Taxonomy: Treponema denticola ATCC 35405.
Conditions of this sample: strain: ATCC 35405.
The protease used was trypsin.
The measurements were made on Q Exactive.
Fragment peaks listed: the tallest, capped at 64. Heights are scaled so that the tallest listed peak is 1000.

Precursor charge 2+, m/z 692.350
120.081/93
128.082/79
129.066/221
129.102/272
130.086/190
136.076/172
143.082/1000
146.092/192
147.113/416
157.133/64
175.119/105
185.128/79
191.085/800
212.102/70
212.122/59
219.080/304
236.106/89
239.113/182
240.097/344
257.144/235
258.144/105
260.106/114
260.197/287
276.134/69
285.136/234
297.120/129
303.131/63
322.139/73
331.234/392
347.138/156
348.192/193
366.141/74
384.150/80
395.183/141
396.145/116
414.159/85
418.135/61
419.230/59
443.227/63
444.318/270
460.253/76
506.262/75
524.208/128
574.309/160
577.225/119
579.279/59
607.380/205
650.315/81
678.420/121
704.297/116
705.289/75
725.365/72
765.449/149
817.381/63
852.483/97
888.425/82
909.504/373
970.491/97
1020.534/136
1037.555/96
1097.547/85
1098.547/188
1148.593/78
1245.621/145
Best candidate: SMQQGSSAYLALK - 0.99
Monoisotopic mass: 1382.6864 Da
Share of listed intensity explained: 50%
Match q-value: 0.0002
From protein: Metalloprotease TldD/E C-terminal domain-containing protein (TDE_2405, Q73JL3)
Residues: 247-259
Order not shown by the fragments: S1-M2
Peak identities: 147.113: y1, 260.197: y2, 331.234: y3, 444.318: y4, 607.380: y5, 678.420: y6, 765.449: y7, 852.483: y8, 909.504: y9, 1037.555: y10, 219.080: b2, 347.138: b3, 129.102: y1-H2O, 130.086: y1-NH3, 1020.534: y10-NH3, 1148.593: y11-NH3, 574.309: y11-H2O 2+, 191.085: a2, 157.133: internal LA-CO, 185.128: internal LA, 260.106: internal MQ, 303.131: internal GSSA, 322.139: internal SAY, 348.192: internal AYL, 419.230: internal AYLA, 136.076: Y immonium